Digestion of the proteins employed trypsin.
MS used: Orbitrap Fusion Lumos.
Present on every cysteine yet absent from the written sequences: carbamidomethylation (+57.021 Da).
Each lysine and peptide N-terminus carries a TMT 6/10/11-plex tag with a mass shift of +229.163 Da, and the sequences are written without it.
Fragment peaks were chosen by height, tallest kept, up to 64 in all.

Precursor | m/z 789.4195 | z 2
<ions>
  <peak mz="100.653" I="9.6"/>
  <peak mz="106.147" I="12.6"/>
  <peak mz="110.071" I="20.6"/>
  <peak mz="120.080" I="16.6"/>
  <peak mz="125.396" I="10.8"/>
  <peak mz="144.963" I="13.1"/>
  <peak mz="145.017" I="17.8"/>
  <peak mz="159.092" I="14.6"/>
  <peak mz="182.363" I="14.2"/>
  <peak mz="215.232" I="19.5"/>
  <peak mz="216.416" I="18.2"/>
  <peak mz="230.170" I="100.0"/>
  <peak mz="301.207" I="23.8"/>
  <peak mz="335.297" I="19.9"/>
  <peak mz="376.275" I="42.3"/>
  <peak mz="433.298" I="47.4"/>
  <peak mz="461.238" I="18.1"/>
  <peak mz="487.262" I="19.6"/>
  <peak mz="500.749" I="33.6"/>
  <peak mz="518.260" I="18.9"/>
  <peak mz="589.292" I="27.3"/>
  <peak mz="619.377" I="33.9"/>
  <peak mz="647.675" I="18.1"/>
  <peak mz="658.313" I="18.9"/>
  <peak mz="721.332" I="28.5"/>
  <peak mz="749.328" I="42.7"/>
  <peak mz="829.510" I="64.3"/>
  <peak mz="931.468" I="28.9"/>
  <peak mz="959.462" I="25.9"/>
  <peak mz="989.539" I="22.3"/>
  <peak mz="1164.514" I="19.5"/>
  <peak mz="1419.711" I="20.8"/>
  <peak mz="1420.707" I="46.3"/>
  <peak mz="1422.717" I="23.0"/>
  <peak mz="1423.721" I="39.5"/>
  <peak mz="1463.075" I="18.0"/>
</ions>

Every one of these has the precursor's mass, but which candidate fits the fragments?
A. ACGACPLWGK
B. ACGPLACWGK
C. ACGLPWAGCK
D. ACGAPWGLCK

A; ACGACPLWGK.

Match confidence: confident
Fragment matches:
  159.092 imm W
  230.170 intact tag
  301.207 b1
  376.275 y1
  433.298 y2
  461.238 b2
  518.260 b3
  589.292 b4
  619.377 y3
  721.332 a5
  749.328 b5
  829.510 y5
  931.468 a7
  959.462 b7
  989.539 y6